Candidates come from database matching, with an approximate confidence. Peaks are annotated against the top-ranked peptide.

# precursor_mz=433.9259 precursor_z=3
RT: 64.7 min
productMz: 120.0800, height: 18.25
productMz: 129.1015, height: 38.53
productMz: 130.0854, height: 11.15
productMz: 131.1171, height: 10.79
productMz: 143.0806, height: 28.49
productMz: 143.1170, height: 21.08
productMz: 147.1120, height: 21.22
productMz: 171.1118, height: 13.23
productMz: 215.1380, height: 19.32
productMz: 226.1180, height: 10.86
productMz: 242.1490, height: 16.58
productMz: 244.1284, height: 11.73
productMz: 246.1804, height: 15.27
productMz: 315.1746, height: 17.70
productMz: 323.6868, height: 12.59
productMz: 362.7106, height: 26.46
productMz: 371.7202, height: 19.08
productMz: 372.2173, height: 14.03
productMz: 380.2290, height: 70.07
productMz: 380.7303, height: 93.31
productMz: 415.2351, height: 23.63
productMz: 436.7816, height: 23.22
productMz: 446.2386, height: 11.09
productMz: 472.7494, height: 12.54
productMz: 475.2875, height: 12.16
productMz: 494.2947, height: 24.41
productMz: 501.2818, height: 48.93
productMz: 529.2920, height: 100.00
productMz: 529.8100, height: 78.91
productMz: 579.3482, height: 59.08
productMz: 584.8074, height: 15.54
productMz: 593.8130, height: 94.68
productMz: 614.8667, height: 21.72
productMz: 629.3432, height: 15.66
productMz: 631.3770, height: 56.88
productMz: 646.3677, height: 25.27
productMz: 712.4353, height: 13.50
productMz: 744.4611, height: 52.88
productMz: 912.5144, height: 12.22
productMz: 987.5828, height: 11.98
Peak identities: 529.8100 y10(2+), 579.3482 y11(2+), 631.3770 y6, 744.4611 y7, 129.1015 y1-H2O, 143.0806 b2, 494.2947 y9(2+), 436.7816 y8(2+), 614.8667 y12(2+), 147.1120 y1, 242.1490 b3, 246.1804 y2, 987.5828 y9, 130.0854 y1-NH3
Potential peptides:
* AAVADKLTGNIVK | 0.99
Monoisotopic mass: 1298.7558 Da; Mass error: +0.1 ppm; Intensity explained: 38%; Protein match: leucine--tRNA ligase (CLOSTASPAR_03312, C0D223); Protein's organism: [Clostridium] asparagiforme; Measured neutral mass: 1298.756 Da; Stretches of unproven order: T8-I11

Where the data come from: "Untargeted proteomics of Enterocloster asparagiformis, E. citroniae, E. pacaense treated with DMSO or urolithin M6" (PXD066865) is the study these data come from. Experimental condition: material: cell lysate; treatment: vehicle (DMSO); time: 4 h. Digestion protease: trypsin. The measurements were made on Orbitrap Fusion.